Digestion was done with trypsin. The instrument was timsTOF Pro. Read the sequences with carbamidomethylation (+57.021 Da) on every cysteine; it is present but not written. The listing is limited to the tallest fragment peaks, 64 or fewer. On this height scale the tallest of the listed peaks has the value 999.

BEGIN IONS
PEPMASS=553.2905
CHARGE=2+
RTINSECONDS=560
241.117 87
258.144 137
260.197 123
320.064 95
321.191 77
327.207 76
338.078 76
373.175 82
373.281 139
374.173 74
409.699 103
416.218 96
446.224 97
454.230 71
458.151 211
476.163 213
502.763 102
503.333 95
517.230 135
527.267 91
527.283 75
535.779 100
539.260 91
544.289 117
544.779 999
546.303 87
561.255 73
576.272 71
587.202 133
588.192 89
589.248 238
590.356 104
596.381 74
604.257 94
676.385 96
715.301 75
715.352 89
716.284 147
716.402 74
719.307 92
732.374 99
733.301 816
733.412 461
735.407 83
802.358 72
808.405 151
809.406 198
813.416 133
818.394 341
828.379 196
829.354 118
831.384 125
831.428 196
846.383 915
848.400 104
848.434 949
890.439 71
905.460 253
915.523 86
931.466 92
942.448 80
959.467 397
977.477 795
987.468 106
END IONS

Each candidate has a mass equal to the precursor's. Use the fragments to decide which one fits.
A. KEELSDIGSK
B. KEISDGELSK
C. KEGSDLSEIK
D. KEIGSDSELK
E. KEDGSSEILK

The answer is KEDGSSEILK, option E.

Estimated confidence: very high
Interpreted peaks: 241.117 b2-NH3 | 258.144 b2 | 260.197 y2 | 373.175 b3 | 373.281 y3 | 517.230 b5 | 544.289 p-H2O++ | 544.779 p-NH3++ | 604.257 b6 | 676.385 y6 | 733.301 b7 | 733.412 y7 | 818.394 a8 | 828.379 b8-H2O | 829.354 b8-NH3 | 846.383 b8 | 848.434 y8 | 931.466 a9 | 942.448 b9-NH3 | 959.467 b9 | 977.477 y9